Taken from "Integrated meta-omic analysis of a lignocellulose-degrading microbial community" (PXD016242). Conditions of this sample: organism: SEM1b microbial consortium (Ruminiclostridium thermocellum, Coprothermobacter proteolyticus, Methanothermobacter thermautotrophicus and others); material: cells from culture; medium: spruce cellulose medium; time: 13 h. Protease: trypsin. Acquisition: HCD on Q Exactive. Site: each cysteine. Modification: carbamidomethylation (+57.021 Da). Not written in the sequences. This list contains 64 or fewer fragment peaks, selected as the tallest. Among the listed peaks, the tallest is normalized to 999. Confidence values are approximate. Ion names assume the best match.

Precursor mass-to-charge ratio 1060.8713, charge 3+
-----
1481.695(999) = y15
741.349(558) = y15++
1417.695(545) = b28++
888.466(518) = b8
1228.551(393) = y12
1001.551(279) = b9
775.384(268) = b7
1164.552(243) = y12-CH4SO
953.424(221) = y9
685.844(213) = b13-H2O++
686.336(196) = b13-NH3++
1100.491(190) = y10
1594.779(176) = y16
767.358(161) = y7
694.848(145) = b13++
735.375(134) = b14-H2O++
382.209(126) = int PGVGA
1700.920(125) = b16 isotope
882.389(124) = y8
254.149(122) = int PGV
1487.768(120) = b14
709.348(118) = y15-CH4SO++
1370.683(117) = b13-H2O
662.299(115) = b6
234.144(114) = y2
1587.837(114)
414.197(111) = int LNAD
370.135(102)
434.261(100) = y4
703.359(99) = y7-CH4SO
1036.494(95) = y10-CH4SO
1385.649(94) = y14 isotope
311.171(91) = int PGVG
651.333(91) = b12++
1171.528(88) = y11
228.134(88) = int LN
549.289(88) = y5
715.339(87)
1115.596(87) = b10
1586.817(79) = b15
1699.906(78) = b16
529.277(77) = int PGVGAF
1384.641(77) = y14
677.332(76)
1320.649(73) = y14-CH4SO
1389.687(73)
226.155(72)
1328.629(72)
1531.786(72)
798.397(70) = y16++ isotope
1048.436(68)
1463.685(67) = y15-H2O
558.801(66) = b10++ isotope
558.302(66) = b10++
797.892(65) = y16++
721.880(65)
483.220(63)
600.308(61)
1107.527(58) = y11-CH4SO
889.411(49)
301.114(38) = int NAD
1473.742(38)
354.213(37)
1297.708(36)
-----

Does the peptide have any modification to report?
Modified: yes (oxidation on M26).

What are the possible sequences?
TTSDKELILNADSVVLPGVGAFADAM(ox)DSLSK (0.99)

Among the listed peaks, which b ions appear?
b6, b7, b8, b9, b10, b12, b13, b14, b15, b16 and b28.

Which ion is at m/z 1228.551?
It is y12 at m/z 1228.551: the last 12 residues (GAFADAMDSLSK), charge 1+.

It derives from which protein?
Imidazole glycerol phosphate synthase subunit HisH (hisH, A3DJF5, Acetivibrio thermocellus), residues 28 to 58.